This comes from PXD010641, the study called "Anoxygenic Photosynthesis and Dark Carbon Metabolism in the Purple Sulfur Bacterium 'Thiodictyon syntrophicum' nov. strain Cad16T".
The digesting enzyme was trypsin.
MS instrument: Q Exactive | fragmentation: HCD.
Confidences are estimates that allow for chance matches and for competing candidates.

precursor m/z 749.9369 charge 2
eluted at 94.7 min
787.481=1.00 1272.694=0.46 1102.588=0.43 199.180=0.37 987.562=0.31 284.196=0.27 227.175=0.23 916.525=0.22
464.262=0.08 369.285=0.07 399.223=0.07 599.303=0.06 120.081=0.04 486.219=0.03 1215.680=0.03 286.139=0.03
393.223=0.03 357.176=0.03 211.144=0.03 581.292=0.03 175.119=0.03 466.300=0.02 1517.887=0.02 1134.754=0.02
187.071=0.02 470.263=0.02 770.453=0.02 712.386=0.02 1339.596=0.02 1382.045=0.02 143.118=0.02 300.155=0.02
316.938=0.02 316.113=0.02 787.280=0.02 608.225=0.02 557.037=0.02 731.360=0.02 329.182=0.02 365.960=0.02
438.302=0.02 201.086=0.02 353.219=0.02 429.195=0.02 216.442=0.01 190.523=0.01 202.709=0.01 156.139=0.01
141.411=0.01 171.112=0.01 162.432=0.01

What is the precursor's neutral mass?
Take the m/z, subtract 1.00728, multiply what remains by 2, and you get 1497.859 Da.

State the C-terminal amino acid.
Arginine, symbol R.

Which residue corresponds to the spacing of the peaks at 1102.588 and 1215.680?
The residue mass of leucine or isoleucine (L/I) is 113.084, which matches the gap of 113.092.

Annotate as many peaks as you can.
175.119 → y1 +R
393.223 → y3 +AF
464.262 → y4 +A
787.481 → y7 +PLI
916.525 → y8 +E
987.562 → y9 +A
1102.588 → y10 +D
1215.680 → y11 +L
1272.694 → y12 +G
227.175 → b2 +LL
284.196 → b3 +G
712.386 → b7
770.453 → y7-NH3
199.180 → a2
143.118 → int LG-CO
171.112 → int LG
187.071 → int DA
201.086 → int AE
211.144 → int PL
286.139 → int GLD
300.155 → int LDA
316.113 → int DAE
357.176 → int GLDA
399.223 → int LGLD
429.195 → int LDAE
466.300 → int PLIAA
120.081 → imm. F

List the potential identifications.
LLGLDAEPLIAAFR - 99%